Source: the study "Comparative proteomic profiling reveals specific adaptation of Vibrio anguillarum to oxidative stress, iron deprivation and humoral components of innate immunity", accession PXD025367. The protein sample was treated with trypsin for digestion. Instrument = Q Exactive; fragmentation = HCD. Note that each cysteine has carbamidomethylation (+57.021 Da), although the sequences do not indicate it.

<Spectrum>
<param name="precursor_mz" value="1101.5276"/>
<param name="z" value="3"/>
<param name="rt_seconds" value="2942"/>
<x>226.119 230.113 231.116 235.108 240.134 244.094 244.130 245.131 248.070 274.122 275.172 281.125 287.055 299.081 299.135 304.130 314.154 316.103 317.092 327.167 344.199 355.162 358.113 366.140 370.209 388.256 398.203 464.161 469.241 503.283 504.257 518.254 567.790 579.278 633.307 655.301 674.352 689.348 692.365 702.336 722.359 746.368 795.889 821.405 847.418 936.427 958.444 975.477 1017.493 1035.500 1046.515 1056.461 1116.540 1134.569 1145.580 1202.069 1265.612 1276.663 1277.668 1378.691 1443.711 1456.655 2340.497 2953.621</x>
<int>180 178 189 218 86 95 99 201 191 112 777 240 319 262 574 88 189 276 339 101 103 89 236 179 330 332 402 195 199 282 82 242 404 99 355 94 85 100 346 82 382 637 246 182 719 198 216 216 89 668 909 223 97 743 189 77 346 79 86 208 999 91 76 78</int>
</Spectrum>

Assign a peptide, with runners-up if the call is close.
1. SFTDKIEDVVMLCSSFPSNVAQTGGEDIAGK, probability 0.99

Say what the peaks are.
y3 +AGK: 275.172
y4 +I: 388.256
y5 +D: 503.283
y7 +GE: 689.348
y8 +G: 746.368
y9 +T: 847.418
y10 +Q: 975.477
y11 +A: 1046.515
y12 +V: 1145.580
y15 +PSN: 1443.711
y15²⁺: 722.359
y16²⁺ +F: 795.889
b2 +SF: 235.108
b5 +TDK: 579.278
b6 +I: 692.365
b7 +E: 821.405
b8 +D: 936.427
b9 +V: 1035.500
b9²⁺: 518.254
b10 +V: 1134.569
b10²⁺: 567.790
b11 +M: 1265.612
b11²⁺: 633.307
b12 +L: 1378.691
y10-NH3: 958.444
b6-H2O: 674.352
b9-H2O: 1017.493
int. QT: 230.113
int. VM: 231.116
int. GGE: 244.094
int. DK: 244.130
int. ML: 245.131
int. CS: 248.070
int. LC: 274.122
int. PSN-H2O: 281.125
int. PSN: 299.135
int. VML: 344.199
int. PSNV: 398.203
int. PSNVA: 469.241

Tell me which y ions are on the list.
y3, y4, y5, y7, y8, y9, y10, y11, y12, y15 and y16.

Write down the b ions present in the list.
b2, b5, b6, b7, b8, b9, b10, b11 and b12.

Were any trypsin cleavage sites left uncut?
1 altogether: after K5.

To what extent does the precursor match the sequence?
Since the calculated m/z is 1101.5234, the error works out to +3.8 ppm.